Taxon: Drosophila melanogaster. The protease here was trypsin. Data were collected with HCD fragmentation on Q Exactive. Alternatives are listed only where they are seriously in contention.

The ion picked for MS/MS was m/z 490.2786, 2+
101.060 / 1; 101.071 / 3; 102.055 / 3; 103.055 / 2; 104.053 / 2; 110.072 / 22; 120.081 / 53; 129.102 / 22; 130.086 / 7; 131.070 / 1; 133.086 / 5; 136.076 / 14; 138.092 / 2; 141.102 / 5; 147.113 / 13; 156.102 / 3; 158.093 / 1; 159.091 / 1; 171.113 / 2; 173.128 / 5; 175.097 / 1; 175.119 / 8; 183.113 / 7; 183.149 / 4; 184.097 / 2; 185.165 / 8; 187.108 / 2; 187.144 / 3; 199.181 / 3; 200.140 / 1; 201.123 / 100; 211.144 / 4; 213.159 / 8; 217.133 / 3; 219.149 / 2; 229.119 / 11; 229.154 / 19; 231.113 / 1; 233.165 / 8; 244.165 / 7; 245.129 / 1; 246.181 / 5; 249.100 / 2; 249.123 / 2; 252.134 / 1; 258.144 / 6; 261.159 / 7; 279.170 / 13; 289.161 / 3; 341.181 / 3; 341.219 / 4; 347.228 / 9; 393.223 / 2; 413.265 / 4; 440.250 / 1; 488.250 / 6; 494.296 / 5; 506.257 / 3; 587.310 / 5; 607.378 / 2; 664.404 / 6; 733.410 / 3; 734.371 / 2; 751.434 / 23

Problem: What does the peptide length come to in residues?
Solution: Peptide length = 9 residues.

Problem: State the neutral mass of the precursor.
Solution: In daltons, 978.543, from (m/z − 1.00728) × 2.

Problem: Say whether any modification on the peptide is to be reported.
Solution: No, none to report.

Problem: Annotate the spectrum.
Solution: 147.113 -> y1+, 246.181 -> y2+, 347.228 -> y3+, 494.296 -> y4+, 607.378 -> y5+, 664.404 -> y6+, 751.434 -> y7+, 229.119 -> b2+, 734.371 -> b7+, 129.102 -> y1-H2O+, 130.086 -> y1-NH3+, 229.154 -> y2-NH3+, 201.123 -> a2+, 171.113 -> int GL, 231.113 -> int FT-H2O, 233.165 -> int LF-CO, 249.123 -> int FT, 258.144 -> int LSG, 261.159 -> int LF, 120.081 -> Imm-F

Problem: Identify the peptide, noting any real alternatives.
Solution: DLSGLFTVK (high, 99%)

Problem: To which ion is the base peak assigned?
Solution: m/z 201.123 represents a2+, namely the first 2 residues (DL), charge 1+, minus CO.

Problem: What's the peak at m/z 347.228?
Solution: Peak at m/z 347.228, assigned y3+: the last 3 residues (TVK), charge 1+.

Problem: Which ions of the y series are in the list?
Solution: y1, y2, y3, y4, y5, y6 and y7.

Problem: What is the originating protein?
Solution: Cleavage and polyadenylation specificity factor subunit 1 (Cpsf160, Q9V726), residues 708 to 716.